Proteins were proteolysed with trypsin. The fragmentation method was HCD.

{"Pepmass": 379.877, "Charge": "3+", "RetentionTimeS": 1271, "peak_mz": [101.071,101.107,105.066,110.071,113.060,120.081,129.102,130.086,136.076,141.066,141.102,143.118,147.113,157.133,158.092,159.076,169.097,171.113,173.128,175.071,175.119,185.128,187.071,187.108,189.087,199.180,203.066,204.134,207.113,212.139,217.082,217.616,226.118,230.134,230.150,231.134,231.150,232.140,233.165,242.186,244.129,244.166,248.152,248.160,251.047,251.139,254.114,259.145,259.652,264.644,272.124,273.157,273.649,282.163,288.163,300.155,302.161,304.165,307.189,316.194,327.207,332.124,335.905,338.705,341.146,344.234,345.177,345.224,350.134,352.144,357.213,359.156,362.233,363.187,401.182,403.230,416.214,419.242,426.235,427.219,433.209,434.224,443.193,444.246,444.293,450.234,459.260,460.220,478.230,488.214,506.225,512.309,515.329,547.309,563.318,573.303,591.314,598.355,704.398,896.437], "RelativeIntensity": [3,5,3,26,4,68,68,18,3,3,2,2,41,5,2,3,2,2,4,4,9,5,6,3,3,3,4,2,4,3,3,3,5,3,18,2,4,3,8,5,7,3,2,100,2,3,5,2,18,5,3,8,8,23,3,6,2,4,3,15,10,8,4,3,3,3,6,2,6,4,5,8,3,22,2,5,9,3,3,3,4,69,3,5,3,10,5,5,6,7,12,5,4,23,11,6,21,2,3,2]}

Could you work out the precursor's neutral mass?
1136.609 Da, from (m/z − 1.00728) × 3.

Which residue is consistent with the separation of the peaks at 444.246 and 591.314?
Between the peaks lies a gap of 147.068, matching phenylalanine (F), for which the residue mass is 147.068.

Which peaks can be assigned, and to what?
248.160 [y2] | 434.224 [y4] | 129.102 [y1-H2O] | 120.081 [imm. F] | 147.113 [y1] | 547.309 [y5] | 363.187 [y3] | 591.314 [b5] | 130.086 [y1-NH3] | 230.150 [y2-H2O] | 563.318 [a5] | 416.214 [y4-H2O] | 332.124 [internal-DSF-H2O] | 244.129 [internal-KD] | 478.230 [internal-KDSF] | 300.155 [internal-LAD] | 187.071 [internal-AD] | 573.303 [b5-H2O] | 350.134 [internal-DSF] | 345.177 [y3-H2O] | 357.213 [b3] | 157.133 [internal-LA-CO] | 185.128 [internal-LA] | 242.186 [b2] | 444.246 [b4] | 101.107 [imm. K] | 203.066 [internal-DS] | 175.071 [internal-DS-CO] | 189.087 [internal-DT-CO] | 159.076 [internal-AD-CO] | 427.219 [b4-NH3] | 217.082 [internal-DT] | 426.235 [b4-H2O] | 217.616 [y4^2] | 704.398 [b6] | 896.437 [y8] | 231.134 [y2-NH3]

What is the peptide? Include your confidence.
LKDSFLADTK, 0.99

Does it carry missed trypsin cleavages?
Missed cleavages: 1; C-terminal to K2.

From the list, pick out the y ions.
y1, y2, y3, y4, y5 and y8.

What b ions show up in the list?
b2, b3, b4, b5 and b6.

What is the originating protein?
Corticosteroid-binding globulin (Serpina6, Q06770), residues 132 to 141 (other genes whose proteins hold it: 1).